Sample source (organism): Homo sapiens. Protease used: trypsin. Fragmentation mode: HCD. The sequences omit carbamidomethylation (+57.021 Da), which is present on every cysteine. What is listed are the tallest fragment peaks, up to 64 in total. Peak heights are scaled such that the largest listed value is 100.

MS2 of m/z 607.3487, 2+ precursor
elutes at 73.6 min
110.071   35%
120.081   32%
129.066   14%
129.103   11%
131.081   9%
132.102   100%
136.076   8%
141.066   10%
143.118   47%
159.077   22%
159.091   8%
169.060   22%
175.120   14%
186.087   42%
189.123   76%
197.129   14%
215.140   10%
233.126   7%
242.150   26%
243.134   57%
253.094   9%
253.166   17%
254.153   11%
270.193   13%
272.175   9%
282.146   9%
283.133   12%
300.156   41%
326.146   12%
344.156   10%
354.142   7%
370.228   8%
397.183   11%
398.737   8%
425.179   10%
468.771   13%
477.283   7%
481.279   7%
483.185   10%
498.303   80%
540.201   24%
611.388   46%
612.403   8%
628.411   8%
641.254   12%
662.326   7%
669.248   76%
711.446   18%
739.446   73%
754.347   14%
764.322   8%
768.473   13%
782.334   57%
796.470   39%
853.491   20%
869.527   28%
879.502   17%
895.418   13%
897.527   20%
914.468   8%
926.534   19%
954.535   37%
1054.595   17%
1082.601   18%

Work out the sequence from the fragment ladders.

The 2+ precursor ion, m/z 607.3487, has neutral mass 1212.683 Da.

b ladder, starting at 1.007 for a proton, read from the N-terminus:
b2 270.193: +269.186 = maybe L/I + R; order not shown
b4 498.303: +228.110 = maybe D + L/I, or E + V, or M + P; order not shown
b5 611.388: +113.085 = L/I
b6 739.446: +128.058 = Q
b7 796.470: +57.024 = G
b8 897.527: +101.057 = T
b9 954.535: +57.008 = G
b10 1082.601: +128.066 = Q
MH+ less water exceeds the last b ion by 113.08, corresponding to L/I

What the steps support is {269.186}{228.110}LQGTGQL; they leave the rest open. L is written for L/I.

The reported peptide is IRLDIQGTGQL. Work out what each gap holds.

269.186: IR, 269.185 by calculation
228.110: LD, 228.111 by calculation
Peptide mass: 1212.683 Da (calculated).

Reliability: 0.99
Fragment annotation:
131.081	GT-CO internal
132.102	y1
141.066	GT-H2O internal
159.077	GT internal
186.087	QG internal
242.150	y2-H2O
243.134	y2-NH3
253.166	b2-NH3
270.193	b2
300.156	y3-NH3
344.156	QGTG internal
370.228	b6^2+
398.737	b7^2+
468.771	b9-H2O^2+
481.279	b4-NH3
498.303	b4
611.388	b5
739.446	b6
768.473	a7
796.470	b7
869.527	a8
879.502	b8-H2O
897.527	b8
954.535	b9
1054.595	a10
1082.601	b10